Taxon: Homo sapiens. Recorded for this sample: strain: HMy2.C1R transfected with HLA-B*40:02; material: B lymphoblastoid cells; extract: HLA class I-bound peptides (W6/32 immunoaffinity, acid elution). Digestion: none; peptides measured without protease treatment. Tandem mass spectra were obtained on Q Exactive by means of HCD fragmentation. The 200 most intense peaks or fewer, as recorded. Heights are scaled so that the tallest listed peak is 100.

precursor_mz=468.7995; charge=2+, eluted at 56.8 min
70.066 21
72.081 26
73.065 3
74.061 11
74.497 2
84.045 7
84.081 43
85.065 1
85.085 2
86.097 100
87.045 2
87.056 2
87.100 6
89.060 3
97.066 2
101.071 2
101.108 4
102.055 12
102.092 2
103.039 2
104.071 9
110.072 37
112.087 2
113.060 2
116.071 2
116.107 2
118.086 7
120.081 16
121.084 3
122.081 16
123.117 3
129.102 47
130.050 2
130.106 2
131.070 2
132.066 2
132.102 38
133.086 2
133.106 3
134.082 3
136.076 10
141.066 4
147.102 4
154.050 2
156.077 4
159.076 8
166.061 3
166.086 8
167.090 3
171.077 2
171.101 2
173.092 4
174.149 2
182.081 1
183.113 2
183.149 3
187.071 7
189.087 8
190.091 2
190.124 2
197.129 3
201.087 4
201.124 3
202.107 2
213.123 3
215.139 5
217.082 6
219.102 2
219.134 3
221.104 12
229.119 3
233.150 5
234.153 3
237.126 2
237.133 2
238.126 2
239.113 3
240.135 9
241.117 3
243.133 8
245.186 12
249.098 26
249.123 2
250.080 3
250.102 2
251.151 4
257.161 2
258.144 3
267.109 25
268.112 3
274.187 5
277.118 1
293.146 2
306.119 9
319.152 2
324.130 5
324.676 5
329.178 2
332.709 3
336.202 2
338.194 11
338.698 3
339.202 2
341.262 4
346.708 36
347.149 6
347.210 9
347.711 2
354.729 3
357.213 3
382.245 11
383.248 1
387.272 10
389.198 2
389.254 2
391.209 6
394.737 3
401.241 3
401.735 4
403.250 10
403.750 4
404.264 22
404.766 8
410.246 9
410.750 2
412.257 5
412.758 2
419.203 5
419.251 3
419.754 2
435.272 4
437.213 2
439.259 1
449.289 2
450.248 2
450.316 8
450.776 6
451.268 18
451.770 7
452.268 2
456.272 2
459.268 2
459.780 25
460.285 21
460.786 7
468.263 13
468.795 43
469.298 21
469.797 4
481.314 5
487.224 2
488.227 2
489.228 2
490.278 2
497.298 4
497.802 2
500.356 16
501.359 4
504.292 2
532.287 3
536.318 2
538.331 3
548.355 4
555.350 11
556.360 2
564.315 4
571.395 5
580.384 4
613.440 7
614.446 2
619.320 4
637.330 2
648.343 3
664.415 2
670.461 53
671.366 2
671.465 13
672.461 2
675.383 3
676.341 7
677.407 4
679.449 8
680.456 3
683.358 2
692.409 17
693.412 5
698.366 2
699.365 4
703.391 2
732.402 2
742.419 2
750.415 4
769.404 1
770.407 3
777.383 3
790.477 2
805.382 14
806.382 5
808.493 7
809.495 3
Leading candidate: KEVVVHLL
Match probability: 99%
Alternative assignments: none in contention
PTMs: none; Explained intensity: 40%; Bonds covered: 7 of 7; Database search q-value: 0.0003; Protein match: Probable E3 ubiquitin-protein ligase HERC4 (HERC4, Q5GLZ8); Position in protein: 564-571; Neutral mass: 935.584 Da; Order not shown by the fragments: none
Peak labels: 72.08 [imm V], 84.05 [imm E-H2O], 84.08 [imm K-NH3], 85.09 [imm K-NH3 M+1], 86.10 [imm L/I], 87.10 [imm L/I M+1], 101.11 [a1], 102.06 [imm E], 110.07 [imm H], 132.10 [y1], 133.11 [y1 M+1], 240.14 [b2-H2O], 241.12 [b2-NH3], 245.19 [y2], 258.14 [b2], 336.20 [int VVH], 338.19 [b6-NH3 2+], 338.70 [b6-NH3 2+ M+1], 339.20 [b6-NH3 2+ M+2], 346.71 [b6 2+], 347.21 [b6 2+ M+1], 347.71 [b6 2+ M+2], 357.21 [b3], 382.25 [y3], 383.25 [y3 M+1], 394.74 [b7-NH3 2+], 403.25 [b7 2+], 403.75 [b7 2+ M+1], 435.27 [int VVVH], 439.26 [b4-NH3], 449.29 [int VVHL], 468.80 [precursor 2+], 469.30 [precursor 2+ M+1], 469.80 [precursor 2+ M+2], 481.31 [y4], 555.35 [b5], 580.38 [y5], 664.42 [a6], 675.38 [b6-NH3], 679.45 [y6], 680.46 [y6 M+1], 692.41 [b6], 693.41 [b6 M+1], 790.48 [y7-H2O], 808.49 [y7], 809.50 [y7 M+1]